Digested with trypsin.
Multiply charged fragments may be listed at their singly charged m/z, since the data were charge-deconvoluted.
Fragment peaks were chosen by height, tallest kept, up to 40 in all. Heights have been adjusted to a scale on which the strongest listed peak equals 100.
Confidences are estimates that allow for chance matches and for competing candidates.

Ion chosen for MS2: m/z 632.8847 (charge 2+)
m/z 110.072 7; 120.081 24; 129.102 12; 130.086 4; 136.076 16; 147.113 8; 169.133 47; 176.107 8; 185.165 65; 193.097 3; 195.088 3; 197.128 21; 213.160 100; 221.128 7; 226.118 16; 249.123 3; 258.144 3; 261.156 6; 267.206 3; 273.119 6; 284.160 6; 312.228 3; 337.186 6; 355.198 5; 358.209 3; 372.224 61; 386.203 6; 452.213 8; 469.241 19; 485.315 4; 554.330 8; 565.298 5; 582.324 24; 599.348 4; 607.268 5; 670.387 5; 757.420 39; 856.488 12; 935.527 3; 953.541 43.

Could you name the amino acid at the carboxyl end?
Lysine (K).

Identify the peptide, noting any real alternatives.
VLVPVSANIPQK - 0.99

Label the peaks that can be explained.
129.102 [y1-H2O], 130.086 [y1-NH3], 147.113 [y1], 169.133 [int(VP-CO)], 185.165 [a2], 197.128 [int(VP)], 213.160 [b2], 226.118 [int(PQ)], 258.144 [y2-NH3], 273.119 [int(SAN)], 284.160 [int(PVS)], 312.228 [b3], 355.198 [y3-NH3], 372.224 [y3], 386.203 [int(SANI)], 469.241 [int(PVSAN)], 582.324 [y5-NH3], 599.348 [y5], 670.387 [y6], 757.420 [y7], 856.488 [y8], 935.527 [y9-H2O], 953.541 [y9]

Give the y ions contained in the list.
y1, y3, y5, y6, y7, y8 and y9.

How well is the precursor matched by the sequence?
That is an error of -0.2 ppm, since the calculated m/z is 632.8848.